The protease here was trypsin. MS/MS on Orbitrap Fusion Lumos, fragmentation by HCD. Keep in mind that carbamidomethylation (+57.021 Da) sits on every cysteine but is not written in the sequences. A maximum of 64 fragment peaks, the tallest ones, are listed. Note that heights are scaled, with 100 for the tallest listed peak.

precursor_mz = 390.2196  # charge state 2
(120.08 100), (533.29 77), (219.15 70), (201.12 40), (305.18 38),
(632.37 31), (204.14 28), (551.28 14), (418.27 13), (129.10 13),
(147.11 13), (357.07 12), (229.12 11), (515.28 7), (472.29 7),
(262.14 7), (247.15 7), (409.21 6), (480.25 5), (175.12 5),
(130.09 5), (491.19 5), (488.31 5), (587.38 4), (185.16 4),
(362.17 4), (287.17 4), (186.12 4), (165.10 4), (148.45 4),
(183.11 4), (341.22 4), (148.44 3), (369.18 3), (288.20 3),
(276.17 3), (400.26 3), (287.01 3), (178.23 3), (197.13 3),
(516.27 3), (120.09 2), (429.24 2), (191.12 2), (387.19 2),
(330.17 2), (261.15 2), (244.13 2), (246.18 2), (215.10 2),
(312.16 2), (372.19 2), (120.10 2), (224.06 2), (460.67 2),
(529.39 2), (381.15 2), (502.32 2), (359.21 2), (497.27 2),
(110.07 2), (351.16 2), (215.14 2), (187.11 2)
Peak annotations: 120.08 imm(F) | 533.29 y5 | 219.15 a2 | 201.12 y4-NH3²⁺ | 305.18 y3 | 632.37 y6 | 204.14 y2 | 418.27 y4 | 129.10 y1-H2O | 147.11 y1 | 229.12 DL internal | 515.28 y5-H2O | 247.15 b2 | 130.09 y1-NH3 | 362.17 b3 | 287.17 y3-H2O | 186.12 y2-H2O | 400.26 y4-H2O | 197.13 LT-H2O internal | 516.27 y5-NH3 | 429.24 VDLT internal | 215.10 VD internal | 215.14 LT internal | 187.11 y2-NH3
Best hit: FVDLTGK 0.99
PTMs: none
Chemical formula: C36H58N8O11
Error: +2.7 ppm
Bond coverage: 6 of 6
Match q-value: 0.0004
Order not shown by the fragments: none